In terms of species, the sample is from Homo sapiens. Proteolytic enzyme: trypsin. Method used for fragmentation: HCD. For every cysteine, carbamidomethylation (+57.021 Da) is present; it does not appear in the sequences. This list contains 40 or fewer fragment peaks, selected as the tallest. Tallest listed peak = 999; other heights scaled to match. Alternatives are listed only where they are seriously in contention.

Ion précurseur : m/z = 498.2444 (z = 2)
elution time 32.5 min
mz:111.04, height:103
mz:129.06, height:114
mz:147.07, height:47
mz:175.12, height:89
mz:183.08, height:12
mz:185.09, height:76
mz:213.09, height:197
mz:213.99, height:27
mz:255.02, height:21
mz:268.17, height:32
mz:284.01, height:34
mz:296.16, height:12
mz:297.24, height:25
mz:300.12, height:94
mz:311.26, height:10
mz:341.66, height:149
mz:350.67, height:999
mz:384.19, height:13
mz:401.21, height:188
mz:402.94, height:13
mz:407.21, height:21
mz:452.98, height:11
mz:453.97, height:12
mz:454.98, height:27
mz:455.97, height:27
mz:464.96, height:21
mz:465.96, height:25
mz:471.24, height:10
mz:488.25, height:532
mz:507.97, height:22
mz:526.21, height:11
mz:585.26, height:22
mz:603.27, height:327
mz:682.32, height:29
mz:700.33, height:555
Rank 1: (pyro)-QALPDSPER [99%]
Formula: C42H66N12O16
Precursor error: +2.3 ppm
Explained intensity: 86%
Protein's organism: Homo sapiens
Neutral mass: 994.474 Da
Peak annotations: 175.12 (y1), 183.08 (b2), 185.09 (internal SP), 213.09 (internal PD), 268.17 (a3), 296.16 (b3), 300.12 (internal PDS), 341.66 (y6-H2O++), 350.67 (y6++), 384.19 (y3-NH3), 401.21 (y3), 407.21 (y7++), 488.25 (y4), 526.21 (internal PDSPE), 585.26 (y5-H2O), 603.27 (y5), 682.32 (y6-H2O), 700.33 (y6)